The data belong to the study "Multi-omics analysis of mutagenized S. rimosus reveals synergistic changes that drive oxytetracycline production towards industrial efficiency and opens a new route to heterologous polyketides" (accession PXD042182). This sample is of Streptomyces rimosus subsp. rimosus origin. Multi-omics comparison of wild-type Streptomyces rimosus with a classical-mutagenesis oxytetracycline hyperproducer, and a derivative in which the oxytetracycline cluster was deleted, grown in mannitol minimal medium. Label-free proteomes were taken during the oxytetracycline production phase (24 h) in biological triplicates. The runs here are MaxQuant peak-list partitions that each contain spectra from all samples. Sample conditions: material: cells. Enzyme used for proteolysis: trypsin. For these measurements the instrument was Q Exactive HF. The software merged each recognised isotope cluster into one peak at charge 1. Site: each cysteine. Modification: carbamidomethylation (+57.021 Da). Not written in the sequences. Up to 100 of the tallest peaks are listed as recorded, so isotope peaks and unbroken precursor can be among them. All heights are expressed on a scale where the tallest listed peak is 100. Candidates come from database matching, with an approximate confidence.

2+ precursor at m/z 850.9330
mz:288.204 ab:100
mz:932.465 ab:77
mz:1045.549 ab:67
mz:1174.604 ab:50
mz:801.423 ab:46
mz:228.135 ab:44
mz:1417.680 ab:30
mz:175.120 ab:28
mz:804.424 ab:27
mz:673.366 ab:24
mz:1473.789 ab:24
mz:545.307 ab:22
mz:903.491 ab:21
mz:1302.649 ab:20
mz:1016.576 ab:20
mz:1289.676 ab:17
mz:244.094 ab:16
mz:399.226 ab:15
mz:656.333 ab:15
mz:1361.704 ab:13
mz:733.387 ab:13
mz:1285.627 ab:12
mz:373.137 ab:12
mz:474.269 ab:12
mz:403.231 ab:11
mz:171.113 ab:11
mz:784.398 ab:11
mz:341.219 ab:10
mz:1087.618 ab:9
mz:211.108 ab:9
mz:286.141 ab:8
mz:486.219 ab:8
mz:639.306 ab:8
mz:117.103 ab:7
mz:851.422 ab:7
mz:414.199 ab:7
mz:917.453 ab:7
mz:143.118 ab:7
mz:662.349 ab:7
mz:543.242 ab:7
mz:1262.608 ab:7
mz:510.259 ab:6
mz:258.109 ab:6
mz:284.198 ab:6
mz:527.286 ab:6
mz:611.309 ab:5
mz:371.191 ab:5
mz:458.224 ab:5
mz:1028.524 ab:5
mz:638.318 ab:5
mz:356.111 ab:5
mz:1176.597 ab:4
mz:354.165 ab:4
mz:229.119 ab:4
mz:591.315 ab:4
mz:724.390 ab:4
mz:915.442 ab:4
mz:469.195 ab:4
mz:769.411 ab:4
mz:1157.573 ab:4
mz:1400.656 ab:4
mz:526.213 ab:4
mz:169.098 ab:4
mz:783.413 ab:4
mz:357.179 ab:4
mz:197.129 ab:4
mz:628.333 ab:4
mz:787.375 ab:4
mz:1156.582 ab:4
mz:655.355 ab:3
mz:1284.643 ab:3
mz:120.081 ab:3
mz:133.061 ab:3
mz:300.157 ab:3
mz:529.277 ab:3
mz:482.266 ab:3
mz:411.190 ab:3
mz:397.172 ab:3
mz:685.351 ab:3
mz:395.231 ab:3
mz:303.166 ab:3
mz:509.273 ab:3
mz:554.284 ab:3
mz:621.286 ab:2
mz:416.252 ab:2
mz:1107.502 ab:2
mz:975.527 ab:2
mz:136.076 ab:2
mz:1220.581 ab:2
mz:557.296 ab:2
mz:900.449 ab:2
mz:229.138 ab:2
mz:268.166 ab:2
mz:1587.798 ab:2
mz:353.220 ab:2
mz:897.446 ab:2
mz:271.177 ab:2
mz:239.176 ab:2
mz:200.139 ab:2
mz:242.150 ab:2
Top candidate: LGIDQELMQQAADIR
Confidence: secure, 99%
Lower-ranked matches: -
Modified residues: none
Elemental formula: C71H121N21O25S
Calculated monoisotopic mass: 1699.8563 Da
Mass error: -2.9 ppm
Intensity explained: 66%
Bond coverage: 14 of 14
Protein's organism: Streptomyces rimosus
Observed mass: 1699.851 Da
Order taken from the database: none
Peak identities:
175.120: y(1)
288.204: y(2)
403.231: y(3)
474.269: y(4)
545.307: y(5)
673.366: y(6)
801.423: y(7)
932.465: y(8)
1045.549: y(9)
1174.604: y(10)
1302.649: y(11)
1417.680: y(12)
1587.798: y(14)
171.113: b(2)
284.198: b(3)
399.226: b(4)
527.286: b(5)
656.333: b(6)
769.411: b(7)
900.449: b(8)
271.177: y(2)-NH3
655.355: y(6)-H2O
783.413: y(7)-H2O
784.398: y(7)-NH3
915.442: y(8)-NH3
458.224: y(8)-NH3^2+
1157.573: y(10)-NH3
1284.643: y(11)-H2O
1285.627: y(11)-NH3
1400.656: y(12)-NH3
509.273: b(5)-H2O
510.259: b(5)-NH3
638.318: b(6)-H2O
639.306: b(6)-NH3
143.118: a(2)
628.333: a(6)
229.119: internal ID
244.094: internal DQ
258.109: internal QE
286.141: internal GID
300.157: internal ADI
357.179: internal IDQ
373.137: internal DQE
414.199: internal GIDQ
486.219: internal IDQE